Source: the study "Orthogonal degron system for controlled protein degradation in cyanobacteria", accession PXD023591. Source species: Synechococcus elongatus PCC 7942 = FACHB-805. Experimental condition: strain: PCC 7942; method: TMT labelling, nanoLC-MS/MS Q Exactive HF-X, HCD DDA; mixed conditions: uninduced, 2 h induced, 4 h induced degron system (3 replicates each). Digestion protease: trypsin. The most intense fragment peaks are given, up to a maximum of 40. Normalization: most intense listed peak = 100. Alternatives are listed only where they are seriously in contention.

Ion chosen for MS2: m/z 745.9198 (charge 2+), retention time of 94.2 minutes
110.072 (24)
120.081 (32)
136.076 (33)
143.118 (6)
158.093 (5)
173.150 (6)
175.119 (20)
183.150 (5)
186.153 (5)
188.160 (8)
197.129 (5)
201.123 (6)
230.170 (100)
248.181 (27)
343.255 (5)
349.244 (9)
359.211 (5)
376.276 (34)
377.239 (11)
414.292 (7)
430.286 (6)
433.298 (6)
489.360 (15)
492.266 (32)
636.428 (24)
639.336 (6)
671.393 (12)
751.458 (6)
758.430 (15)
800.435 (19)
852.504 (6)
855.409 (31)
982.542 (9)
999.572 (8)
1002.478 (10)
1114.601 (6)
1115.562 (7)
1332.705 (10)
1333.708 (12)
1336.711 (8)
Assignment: [+229.1629]-FDFTDFLK[+229.1629] [confident]
Modifications: a TMT 6/10/11-plex tag on the N-terminus and a TMT 6/10/11-plex tag on K8
Elemental formula: C67[13C]8H109N11[15N]2O18
Theoretical neutral mass: 1489.8223 Da
Mass error: +1.9 ppm
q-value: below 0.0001
Interpreted peaks:
- F immonium, 120.081
- whole tag, 230.170
- a1, 349.244
- y1, 376.276
- b1, 377.239
- y2, 489.360
- b2, 492.266
- y3, 636.428
- b3, 639.336
- y4, 751.458
- y5, 852.504
- b5, 855.409
- y6-NH3, 982.542
- y6, 999.572
- b6, 1002.478
- y7, 1114.601
- b7, 1115.562